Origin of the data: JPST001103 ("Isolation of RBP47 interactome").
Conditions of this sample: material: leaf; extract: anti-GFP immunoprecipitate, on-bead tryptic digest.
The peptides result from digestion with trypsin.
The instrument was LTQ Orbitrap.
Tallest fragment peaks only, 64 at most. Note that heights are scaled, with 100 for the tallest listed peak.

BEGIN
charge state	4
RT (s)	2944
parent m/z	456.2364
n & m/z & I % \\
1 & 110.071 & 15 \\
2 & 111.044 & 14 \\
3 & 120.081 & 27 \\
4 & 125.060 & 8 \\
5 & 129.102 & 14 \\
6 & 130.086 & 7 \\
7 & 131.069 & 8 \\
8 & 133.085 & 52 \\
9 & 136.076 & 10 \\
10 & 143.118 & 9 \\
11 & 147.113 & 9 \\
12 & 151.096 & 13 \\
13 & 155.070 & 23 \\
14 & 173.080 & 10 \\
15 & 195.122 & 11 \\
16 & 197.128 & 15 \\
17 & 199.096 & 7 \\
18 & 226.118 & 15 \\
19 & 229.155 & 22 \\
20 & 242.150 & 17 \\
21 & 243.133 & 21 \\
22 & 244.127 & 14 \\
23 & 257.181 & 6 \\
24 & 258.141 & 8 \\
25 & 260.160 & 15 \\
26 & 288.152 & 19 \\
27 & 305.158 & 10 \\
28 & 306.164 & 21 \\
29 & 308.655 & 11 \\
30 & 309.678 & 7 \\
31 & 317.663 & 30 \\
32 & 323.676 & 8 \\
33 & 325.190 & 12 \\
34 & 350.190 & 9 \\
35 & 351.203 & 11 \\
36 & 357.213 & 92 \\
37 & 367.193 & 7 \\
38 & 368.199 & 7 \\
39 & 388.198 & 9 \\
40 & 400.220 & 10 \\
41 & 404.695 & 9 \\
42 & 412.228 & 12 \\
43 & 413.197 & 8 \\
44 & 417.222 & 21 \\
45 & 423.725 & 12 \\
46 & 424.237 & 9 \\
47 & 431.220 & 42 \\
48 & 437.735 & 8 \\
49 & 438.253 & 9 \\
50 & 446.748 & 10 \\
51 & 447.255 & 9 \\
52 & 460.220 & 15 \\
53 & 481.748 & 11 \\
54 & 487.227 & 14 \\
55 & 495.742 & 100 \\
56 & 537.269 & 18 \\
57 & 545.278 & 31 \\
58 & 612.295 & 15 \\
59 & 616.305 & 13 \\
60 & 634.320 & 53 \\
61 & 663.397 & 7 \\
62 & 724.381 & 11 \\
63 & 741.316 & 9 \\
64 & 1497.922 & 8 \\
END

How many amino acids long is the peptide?
17 residues long.

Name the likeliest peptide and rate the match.
SQSRPPAHEVVPGEGFK (confidence 99%)

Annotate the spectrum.
y1 +K (147.113), y3 +GF (351.203), y5 +GE (537.269), y6 +P (634.320), y6(2+) (317.663), y7(2+) +V (367.193), b7 (724.381), b8(2+) +H (431.220), b9(2+) +E (495.742), b10(2+) +V (545.278), y1-H2O (129.102), y1-NH3 (130.086), y6-H2O (616.305), y6-H2O(2+) (308.655), b9-NH3(2+) (487.227), imm(H) (110.071), imm(F) (120.081)

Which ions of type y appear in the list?
y1, y3, y5, y6 and y7.

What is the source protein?
Nucleolar GTP-binding protein 1 (At1g50920, Q9C6I8), residues 602 to 618 (not unique: other genes encoding it, 1).